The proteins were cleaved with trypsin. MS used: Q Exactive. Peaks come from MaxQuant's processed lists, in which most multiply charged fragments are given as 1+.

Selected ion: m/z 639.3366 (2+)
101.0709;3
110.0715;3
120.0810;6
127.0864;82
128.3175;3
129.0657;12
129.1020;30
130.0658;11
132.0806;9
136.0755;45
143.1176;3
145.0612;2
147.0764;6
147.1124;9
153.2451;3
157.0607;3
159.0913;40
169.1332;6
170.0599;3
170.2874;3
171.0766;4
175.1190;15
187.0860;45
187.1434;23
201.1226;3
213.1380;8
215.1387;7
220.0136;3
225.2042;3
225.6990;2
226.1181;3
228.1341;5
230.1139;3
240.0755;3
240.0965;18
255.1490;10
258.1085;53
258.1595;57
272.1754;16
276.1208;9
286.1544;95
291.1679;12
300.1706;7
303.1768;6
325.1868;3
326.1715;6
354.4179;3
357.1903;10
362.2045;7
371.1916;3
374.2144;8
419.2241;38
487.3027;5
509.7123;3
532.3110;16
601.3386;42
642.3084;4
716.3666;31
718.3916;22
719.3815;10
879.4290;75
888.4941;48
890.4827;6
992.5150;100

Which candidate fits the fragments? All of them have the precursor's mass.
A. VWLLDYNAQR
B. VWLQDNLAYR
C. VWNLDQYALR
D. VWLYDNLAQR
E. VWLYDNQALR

Select D (VWLYDNLAQR).

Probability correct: 99%
Peak annotations:
992.5150 y_8
286.1544 b_2
879.4290 y_7
258.1595 a_2
136.0755 immonium Y
601.3386 y_5
159.0913 immonium W
716.3666 y_6
272.1754 internal-WL-CO
175.1190 y_1
357.1903 y_3-NH3
374.2144 y_3
300.1706 internal-WL
303.1768 y_2
228.1341 internal-NL
487.3027 y_4
101.0709 immonium Q